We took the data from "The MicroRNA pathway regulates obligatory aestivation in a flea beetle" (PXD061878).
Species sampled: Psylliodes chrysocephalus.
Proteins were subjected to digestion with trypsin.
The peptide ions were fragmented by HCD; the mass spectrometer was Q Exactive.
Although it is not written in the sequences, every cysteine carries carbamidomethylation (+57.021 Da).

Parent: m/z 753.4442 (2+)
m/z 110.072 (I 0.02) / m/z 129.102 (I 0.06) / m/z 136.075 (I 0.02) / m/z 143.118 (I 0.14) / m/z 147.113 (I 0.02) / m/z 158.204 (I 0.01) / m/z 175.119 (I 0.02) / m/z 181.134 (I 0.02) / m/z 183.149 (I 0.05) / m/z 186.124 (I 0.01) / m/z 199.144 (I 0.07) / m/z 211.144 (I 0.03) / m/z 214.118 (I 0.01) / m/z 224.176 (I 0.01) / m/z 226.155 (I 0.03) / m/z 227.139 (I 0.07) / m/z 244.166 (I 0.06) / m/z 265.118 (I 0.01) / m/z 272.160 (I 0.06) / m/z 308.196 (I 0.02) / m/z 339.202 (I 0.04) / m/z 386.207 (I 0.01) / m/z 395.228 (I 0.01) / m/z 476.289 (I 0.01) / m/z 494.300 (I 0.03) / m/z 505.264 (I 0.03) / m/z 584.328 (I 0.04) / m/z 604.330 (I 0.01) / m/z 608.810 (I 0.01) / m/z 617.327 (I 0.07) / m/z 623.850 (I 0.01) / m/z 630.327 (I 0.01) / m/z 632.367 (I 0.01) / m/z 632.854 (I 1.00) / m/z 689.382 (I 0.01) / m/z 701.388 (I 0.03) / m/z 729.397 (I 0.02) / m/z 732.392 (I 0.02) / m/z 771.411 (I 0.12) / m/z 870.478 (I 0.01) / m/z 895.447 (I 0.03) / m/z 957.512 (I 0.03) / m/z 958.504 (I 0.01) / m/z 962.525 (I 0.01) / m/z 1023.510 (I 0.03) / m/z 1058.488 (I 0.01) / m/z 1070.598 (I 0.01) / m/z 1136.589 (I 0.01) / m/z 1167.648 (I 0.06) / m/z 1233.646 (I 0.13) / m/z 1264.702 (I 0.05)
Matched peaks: 175.119: y1 +R, 771.411: y8, 386.207: y8++, 870.478: y9 +V, 957.512: y10 +S, 1070.598: y11 +L, 1167.648: y12 +P, 584.328: y12++, 1264.702: y13 +P, 632.854: y13++, 623.850: y13-H2O++, 224.176: b2-H2O, 183.149: int. LP-CO, 211.144: int. LP, 308.196: int. LPP, 395.228: int. PPLS, 494.300: int. PPLSV
Sequences that fit: {"KLPPLSVPLGGTGNR": "99%"}
Chemical formula: C67H116N20O19 | Error: +0.9 ppm | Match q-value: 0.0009 | Source protein: Nidogen (PSYICH_LOCUS5710, A0A9P0GBN4) | Position in protein: 1270-1284 | Measured neutral mass: 1504.874 Da